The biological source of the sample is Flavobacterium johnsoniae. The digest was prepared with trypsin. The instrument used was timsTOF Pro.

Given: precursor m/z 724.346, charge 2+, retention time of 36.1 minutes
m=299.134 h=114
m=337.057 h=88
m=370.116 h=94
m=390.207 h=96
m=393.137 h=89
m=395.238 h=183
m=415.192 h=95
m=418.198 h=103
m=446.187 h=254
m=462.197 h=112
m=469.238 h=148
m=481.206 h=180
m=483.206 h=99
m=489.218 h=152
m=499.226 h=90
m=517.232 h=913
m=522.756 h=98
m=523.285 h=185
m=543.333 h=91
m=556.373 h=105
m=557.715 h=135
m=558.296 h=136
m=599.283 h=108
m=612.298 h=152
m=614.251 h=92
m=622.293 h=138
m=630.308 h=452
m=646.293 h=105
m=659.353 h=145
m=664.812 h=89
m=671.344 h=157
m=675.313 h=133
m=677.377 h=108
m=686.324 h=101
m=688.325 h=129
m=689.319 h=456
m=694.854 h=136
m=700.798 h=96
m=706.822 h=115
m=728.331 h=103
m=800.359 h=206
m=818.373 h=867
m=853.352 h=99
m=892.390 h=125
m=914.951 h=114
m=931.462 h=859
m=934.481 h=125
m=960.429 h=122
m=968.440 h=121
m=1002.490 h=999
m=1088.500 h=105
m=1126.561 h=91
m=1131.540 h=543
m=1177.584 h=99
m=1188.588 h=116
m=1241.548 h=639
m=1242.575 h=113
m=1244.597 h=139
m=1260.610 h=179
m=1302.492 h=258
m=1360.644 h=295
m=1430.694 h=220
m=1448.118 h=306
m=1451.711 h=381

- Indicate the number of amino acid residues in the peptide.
  Residue count: 12.

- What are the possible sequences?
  {"STQEAIEMYTFK": 0.99}

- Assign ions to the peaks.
  1002.490 is y8; 517.232 is b5; 818.373 is y6; 931.462 is y7; 1131.540 is y9; 689.319 is y5; 630.308 is b6; 1360.644 is y11; 446.187 is b4; 800.359 is y6-H2O; 612.298 is b6-H2O; 558.296 is y4; 299.134 is b3-H2O; 1242.575 is y10-NH3

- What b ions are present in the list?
  b4, b5 and b6.

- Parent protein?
  Polyprenyl synthetase (BKM63_07270, A0A1J7BWL7), residues 283 to 294; it is shared, with other genes numbering 1.

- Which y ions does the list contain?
  y4, y5, y6, y7, y8, y9 and y11.

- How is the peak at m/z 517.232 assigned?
  m/z 517.232 is assigned as b5, that is, the first 5 residues (STQEA), charge 1+.